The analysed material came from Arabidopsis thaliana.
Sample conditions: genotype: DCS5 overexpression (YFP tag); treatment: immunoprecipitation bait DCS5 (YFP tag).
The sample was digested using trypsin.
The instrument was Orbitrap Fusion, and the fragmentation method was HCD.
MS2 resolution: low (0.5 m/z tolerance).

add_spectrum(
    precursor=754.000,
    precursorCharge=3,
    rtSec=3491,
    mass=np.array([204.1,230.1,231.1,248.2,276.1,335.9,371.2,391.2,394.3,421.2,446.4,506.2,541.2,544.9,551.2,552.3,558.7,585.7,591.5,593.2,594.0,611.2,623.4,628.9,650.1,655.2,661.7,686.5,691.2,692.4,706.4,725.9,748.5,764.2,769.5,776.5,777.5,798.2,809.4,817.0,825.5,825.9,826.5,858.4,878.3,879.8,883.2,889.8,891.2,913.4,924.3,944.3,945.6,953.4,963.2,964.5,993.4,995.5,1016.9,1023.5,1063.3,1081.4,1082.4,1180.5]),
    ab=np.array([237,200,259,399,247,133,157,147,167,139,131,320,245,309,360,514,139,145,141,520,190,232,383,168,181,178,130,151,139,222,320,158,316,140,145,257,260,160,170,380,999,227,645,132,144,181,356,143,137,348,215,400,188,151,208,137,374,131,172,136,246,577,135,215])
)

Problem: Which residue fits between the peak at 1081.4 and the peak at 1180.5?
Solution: The match is valine (V): gap 99.1, residue mass 99.1.

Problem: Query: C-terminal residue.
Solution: It is lysine (K).

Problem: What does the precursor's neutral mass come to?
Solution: A neutral mass of 2258.978 Da follows from (m/z − 1.00728) × 3.

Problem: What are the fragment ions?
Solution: [(825.5, "y15^2 or b15^2"), (1081.4, "y9"), (593.2, "b5-H2O or y5-H2O"), (944.3, "y8"), (248.2, "a2"), (993.4, "y18^2"), (883.2, "y16^2"), (276.1, "b2"), (204.1, "y2"), (611.2, "y5 or b5"), (1180.5, "y10"), (809.4, "b7"), (691.2, "b6-NH3"), (421.2, "b3-H2O or y11-H2O^3"), (1082.4, "y9 M+1")]

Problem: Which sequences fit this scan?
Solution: QFYGDPTGDVVHFGEYEDGK
Estimated confidence: 99%

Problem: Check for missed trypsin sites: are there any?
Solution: Missed sites: 0.

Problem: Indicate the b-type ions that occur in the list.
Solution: b2 and b7.